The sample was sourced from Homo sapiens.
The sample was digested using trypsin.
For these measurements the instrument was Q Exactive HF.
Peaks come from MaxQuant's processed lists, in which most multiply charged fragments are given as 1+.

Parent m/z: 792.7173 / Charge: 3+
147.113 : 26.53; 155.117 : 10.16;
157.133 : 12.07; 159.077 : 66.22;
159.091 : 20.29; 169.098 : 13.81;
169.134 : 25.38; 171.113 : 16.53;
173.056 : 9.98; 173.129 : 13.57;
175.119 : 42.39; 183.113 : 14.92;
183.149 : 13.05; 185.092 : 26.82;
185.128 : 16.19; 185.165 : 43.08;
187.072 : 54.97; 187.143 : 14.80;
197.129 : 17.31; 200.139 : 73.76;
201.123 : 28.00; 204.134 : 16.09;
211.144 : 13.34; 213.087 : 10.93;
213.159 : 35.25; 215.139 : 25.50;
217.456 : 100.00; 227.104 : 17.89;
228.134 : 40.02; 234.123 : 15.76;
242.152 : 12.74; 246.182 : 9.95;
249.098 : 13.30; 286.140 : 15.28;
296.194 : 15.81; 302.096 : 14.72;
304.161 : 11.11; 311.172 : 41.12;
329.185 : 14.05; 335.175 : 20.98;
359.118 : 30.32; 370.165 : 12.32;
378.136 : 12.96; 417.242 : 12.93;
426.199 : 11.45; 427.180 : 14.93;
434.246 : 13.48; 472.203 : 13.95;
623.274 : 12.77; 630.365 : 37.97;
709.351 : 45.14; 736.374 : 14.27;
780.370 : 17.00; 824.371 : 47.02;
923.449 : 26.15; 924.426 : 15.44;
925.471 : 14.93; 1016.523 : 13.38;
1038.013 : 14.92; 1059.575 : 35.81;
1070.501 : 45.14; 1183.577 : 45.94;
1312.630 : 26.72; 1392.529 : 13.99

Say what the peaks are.
y1 175.119
y2 304.161
y3 417.242
y5 709.351
y6 824.371
y7 923.449
y8 1070.501
y9 1183.577
y10 1312.630
y17++ 1038.013
b2 187.072
b3 302.096
b4 359.118
b5 472.203
y12-H2O++ 780.370
a2 159.077
int. DGL 286.140

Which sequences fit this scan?
DADGLVIDQHEIFVDYELER
Confidence: very strong, 99%

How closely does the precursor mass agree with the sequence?
Error +0.8 ppm vs. calculated m/z 792.7166.

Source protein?
U11/U12 small nuclear ribonucleoprotein 35 kDa protein (SNRNP35, Q16560), residues 111 to 130.